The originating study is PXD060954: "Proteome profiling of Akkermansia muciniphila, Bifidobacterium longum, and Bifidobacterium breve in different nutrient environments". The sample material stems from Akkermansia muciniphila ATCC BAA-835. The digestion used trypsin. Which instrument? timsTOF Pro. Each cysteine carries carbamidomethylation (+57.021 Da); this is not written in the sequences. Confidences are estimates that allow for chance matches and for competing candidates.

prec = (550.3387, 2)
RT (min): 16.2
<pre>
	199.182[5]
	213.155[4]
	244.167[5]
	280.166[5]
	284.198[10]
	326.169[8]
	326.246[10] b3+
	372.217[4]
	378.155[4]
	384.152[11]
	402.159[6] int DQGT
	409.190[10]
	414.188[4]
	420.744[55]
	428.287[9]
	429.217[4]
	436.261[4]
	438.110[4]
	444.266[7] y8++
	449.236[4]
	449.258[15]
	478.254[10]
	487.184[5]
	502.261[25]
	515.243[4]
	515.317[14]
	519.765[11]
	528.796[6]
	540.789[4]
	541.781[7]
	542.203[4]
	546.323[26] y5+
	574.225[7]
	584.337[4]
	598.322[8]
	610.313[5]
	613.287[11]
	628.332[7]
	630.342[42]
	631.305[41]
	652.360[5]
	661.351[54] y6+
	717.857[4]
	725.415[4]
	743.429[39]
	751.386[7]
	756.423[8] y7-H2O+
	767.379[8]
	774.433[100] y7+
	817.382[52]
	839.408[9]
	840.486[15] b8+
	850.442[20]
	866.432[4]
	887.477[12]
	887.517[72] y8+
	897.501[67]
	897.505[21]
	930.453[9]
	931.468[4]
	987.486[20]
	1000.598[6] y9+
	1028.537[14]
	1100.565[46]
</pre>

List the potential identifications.
VIIIDQGTIK, probability 99%